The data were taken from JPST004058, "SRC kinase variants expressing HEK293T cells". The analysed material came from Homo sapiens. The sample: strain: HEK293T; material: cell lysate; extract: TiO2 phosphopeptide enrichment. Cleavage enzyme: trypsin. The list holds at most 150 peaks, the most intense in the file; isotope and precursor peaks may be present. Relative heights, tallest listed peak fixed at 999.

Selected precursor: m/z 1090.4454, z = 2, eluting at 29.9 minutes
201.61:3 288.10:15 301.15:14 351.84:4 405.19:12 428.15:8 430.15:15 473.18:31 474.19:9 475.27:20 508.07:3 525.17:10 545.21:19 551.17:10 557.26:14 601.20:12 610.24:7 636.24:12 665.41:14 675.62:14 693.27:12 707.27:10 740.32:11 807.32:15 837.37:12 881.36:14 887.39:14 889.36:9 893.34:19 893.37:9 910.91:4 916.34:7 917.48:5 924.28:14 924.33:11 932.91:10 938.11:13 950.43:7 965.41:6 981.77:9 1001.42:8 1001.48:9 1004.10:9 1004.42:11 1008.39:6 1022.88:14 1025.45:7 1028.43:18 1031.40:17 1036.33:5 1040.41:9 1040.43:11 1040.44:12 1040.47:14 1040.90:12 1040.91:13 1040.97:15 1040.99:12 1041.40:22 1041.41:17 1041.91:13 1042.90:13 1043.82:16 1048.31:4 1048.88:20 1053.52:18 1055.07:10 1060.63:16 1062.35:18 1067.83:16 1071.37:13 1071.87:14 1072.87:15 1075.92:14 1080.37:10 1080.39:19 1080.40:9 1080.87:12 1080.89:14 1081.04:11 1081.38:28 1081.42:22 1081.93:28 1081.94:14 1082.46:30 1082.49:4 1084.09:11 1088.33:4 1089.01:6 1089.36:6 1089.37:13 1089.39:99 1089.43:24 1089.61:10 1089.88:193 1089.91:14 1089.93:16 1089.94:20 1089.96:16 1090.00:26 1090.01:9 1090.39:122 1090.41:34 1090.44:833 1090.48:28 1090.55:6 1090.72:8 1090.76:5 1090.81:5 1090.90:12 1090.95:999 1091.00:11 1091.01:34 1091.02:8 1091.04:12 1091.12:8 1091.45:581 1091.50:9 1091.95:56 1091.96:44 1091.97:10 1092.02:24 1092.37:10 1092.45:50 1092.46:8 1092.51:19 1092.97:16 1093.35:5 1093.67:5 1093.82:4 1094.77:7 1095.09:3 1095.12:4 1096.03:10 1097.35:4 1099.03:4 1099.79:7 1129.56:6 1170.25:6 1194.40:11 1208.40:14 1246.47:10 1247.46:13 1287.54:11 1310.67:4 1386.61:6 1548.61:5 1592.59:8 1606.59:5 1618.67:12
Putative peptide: GIRDDIEEEDDQEAY[+79.9663]FR
P(correct): 0.90
Mods: phosphorylation on Y15
Chemical formula: C88H131N24O39P
Theoretical neutral mass: 2178.8743 Da
Residues the ladder does not order: G1-D5, I6-D10, Q12-E13, A14-R17
Assignments:
mz,ion
557.26,b5
636.24,y4
893.37,y6
1008.39,y7
1040.44,b9-NH3
1081.42,precursor-H2O 2+
1081.93,precursor-H2O 2+ iso1
1081.94,precursor-NH3 2+
1090.44,precursor 2+
1287.54,b11
1606.59,y12-NH3